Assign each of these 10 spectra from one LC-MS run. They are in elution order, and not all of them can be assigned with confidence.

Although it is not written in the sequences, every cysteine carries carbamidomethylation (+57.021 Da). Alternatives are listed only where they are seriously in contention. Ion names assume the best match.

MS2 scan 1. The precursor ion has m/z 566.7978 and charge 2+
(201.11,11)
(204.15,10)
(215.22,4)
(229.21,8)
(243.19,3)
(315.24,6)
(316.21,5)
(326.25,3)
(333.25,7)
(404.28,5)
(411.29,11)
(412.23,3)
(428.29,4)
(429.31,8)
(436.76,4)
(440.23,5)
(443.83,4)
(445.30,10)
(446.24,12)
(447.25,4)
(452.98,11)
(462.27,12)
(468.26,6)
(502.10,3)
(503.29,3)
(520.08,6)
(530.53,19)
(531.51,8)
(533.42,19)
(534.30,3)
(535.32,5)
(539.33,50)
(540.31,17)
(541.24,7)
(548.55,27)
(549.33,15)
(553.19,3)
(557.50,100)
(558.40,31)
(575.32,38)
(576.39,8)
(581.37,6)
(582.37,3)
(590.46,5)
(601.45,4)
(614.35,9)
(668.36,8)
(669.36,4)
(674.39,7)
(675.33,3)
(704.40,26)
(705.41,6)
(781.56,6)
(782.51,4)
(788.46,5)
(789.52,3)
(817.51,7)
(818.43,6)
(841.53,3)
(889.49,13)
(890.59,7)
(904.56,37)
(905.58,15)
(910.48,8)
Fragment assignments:
m/z 204.15: y_2
m/z 333.25: y_3
m/z 446.24: y_4
m/z 575.32: y_5
m/z 674.39: y_6
m/z 788.46: y_7
m/z 889.49: y_8
m/z 445.30: y_8²⁺
m/z 243.19: b_2
m/z 315.24: y_3-H2O
m/z 428.29: y_4-H2O
m/z 429.31: y_4-NH3
m/z 326.25: b_3-H2O
m/z 440.23: b_4-H2O
m/z 539.33: b_5-H2O
m/z 668.36: b_6-H2O
m/z 910.48: b_8-H2O
m/z 215.22: a_2
m/z 557.50: precursor-H2O²⁺
m/z 447.25: y_4 isotope
m/z 576.39: y_5 isotope
m/z 675.33: y_6 isotope
m/z 789.52: y_7 isotope
m/z 890.59: y_8 isotope
Proposed peptide: ELTNVELEGK picked at isotope +1
Match probability: 90%
Modified residues: none | Share of listed intensity explained: 46%

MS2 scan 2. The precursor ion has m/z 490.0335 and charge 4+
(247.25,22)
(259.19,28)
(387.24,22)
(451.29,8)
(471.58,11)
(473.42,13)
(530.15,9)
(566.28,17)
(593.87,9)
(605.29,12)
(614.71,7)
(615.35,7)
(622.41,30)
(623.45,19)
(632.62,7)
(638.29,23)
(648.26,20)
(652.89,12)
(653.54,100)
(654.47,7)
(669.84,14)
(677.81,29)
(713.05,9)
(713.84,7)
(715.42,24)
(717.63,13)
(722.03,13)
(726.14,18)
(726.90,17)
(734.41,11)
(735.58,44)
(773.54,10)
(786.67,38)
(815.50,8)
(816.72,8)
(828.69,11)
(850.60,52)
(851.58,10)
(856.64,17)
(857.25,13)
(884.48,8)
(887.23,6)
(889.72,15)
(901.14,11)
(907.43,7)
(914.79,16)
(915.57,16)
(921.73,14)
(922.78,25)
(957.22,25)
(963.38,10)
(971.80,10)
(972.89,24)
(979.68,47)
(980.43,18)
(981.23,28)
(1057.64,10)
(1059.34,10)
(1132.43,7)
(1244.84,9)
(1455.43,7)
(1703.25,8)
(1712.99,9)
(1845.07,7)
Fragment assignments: nothing assigned
Proposed peptide: no peptide assigned

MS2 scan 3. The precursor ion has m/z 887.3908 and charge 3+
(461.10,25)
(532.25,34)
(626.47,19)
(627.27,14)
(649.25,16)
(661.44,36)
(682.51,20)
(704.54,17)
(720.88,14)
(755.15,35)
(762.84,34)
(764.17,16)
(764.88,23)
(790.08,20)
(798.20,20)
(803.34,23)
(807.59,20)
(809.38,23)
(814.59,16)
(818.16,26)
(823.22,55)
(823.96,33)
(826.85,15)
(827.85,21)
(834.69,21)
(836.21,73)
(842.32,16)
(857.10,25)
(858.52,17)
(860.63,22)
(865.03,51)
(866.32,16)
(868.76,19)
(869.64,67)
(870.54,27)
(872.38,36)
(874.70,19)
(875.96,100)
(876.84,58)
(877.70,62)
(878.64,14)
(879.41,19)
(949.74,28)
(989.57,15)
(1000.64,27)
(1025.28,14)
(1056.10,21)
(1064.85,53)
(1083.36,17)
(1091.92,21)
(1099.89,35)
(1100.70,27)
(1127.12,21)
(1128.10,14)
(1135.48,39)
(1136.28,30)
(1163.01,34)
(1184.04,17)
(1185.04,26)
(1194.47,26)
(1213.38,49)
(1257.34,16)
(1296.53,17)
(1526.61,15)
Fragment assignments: nothing assigned
Proposed peptide: none found

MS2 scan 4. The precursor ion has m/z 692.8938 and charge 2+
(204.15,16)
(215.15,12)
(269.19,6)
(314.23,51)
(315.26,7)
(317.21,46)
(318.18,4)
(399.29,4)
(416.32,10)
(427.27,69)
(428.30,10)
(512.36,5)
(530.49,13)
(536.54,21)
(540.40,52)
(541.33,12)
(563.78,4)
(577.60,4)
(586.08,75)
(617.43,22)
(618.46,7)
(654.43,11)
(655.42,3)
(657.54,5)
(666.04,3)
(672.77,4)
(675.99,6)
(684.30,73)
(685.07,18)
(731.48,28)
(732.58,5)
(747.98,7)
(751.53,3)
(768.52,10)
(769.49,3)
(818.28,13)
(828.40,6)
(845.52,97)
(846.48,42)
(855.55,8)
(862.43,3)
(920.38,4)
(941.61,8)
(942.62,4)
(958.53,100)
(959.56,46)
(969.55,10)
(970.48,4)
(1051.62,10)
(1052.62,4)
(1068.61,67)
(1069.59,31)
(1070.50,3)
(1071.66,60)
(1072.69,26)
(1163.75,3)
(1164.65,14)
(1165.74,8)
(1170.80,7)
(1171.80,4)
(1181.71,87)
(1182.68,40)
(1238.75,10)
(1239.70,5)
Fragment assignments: nothing assigned
Proposed peptide: not identified

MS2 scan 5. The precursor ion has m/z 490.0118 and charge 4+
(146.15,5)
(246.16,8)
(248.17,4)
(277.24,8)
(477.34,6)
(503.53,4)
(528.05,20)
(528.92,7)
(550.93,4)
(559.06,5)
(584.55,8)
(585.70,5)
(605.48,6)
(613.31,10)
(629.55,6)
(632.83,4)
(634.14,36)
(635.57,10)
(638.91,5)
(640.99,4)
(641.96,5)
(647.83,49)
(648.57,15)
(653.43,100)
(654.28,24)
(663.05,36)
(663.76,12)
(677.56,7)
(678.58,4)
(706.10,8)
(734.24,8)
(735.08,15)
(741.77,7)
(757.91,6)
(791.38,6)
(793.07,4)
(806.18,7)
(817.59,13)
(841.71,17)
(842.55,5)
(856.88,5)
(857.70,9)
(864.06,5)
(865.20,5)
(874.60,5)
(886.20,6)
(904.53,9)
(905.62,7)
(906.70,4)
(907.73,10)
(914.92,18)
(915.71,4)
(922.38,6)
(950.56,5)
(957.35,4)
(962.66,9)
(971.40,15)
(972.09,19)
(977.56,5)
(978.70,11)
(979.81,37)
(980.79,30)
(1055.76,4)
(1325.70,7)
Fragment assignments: nothing assigned
Proposed peptide: unknown

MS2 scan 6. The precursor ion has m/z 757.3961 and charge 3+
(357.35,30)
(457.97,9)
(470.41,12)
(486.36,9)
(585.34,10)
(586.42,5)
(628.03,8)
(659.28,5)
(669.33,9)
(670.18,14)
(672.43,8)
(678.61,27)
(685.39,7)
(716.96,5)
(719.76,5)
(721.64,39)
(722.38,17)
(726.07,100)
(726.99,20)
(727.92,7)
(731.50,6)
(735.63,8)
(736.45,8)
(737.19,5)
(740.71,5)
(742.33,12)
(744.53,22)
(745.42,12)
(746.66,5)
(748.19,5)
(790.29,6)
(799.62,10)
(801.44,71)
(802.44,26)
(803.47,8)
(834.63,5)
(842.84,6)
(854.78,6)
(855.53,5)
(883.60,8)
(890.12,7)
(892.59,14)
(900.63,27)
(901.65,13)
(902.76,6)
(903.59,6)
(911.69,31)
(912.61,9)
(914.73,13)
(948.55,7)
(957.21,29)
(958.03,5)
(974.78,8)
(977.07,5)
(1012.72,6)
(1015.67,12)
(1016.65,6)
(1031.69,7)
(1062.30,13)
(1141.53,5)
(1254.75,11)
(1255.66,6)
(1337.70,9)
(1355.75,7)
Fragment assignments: nothing assigned
Proposed peptide: unknown

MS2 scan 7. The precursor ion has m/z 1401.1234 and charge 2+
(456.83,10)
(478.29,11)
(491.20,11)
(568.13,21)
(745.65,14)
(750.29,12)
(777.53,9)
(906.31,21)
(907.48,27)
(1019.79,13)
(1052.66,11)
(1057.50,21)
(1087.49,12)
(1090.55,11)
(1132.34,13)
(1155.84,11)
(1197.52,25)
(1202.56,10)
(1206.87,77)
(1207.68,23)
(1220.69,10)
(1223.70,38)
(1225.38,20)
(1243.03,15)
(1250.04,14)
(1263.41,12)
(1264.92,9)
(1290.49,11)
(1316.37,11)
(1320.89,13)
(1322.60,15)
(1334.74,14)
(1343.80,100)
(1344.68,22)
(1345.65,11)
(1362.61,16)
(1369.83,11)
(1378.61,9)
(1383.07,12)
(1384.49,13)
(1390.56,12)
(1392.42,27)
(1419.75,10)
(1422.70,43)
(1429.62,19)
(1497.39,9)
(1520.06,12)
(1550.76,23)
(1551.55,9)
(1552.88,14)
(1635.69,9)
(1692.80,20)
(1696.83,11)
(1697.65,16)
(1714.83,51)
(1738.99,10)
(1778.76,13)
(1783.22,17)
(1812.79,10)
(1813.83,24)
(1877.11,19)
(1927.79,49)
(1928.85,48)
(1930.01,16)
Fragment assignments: nothing assigned
Proposed peptide: unknown

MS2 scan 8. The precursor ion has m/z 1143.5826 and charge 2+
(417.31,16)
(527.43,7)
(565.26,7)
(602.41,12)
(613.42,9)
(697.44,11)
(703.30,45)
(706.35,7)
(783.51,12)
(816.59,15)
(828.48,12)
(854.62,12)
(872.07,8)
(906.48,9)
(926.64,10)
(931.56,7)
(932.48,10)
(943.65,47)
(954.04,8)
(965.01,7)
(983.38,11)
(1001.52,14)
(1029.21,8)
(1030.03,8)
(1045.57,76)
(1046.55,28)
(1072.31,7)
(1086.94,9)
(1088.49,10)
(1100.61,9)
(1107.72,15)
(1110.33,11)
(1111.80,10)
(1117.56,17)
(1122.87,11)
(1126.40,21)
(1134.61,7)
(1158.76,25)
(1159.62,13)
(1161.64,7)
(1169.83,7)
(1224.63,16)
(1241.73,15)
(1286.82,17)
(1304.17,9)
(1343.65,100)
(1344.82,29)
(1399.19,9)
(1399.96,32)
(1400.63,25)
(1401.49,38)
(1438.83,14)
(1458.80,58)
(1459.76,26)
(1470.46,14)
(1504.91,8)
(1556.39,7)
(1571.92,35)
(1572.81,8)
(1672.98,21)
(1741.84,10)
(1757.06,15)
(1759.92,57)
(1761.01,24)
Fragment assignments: nothing assigned
Proposed peptide: unknown

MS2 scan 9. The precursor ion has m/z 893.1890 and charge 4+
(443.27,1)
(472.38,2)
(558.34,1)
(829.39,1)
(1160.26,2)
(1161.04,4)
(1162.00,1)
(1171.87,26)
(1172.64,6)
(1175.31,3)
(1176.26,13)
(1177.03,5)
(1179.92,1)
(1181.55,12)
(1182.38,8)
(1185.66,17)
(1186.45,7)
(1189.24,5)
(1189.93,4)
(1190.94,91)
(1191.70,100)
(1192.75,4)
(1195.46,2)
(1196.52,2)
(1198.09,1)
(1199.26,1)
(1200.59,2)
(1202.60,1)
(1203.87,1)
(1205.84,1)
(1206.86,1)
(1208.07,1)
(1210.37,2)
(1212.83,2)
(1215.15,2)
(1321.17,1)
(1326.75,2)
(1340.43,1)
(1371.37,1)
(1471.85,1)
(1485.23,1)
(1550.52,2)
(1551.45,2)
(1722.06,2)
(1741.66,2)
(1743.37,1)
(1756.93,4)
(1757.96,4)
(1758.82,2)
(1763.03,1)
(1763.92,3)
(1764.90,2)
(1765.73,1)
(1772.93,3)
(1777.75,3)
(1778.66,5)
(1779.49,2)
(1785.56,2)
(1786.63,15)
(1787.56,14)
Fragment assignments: nothing assigned
Proposed peptide: none found

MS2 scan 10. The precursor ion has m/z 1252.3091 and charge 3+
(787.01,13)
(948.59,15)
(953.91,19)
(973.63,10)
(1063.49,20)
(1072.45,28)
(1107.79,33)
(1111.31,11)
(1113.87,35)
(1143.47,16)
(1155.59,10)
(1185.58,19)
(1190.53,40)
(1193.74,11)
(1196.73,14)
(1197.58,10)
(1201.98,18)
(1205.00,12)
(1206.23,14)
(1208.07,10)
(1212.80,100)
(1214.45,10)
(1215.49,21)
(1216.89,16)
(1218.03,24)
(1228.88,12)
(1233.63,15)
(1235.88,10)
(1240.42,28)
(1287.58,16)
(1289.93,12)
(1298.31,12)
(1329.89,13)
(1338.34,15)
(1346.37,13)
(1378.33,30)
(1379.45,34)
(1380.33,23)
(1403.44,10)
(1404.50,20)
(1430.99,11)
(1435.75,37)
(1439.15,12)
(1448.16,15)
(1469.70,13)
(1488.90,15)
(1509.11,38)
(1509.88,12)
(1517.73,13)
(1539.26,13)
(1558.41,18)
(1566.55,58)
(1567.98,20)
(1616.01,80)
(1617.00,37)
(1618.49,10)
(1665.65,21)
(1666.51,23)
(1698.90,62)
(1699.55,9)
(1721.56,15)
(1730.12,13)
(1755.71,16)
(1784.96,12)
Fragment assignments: nothing assigned
Proposed peptide: not identified

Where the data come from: Material from Eubacterium limosum was analysed. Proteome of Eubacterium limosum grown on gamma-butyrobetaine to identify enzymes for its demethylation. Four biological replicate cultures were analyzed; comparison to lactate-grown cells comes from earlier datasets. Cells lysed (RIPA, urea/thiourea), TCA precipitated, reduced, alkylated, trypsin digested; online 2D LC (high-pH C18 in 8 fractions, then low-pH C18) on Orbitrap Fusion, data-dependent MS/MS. The sample: strain: ATCC 8486; genome: CP019962.1; material: cells; treatment: gamma-butyrobetaine as growth substrate; dose: 50 mM; medium: defined anaerobic low salt medium. The protein sample was treated with trypsin for digestion. The mass spectrometer was Orbitrap Fusion. Low-resolution MS/MS; allow 0.5 m/z on fragment masses.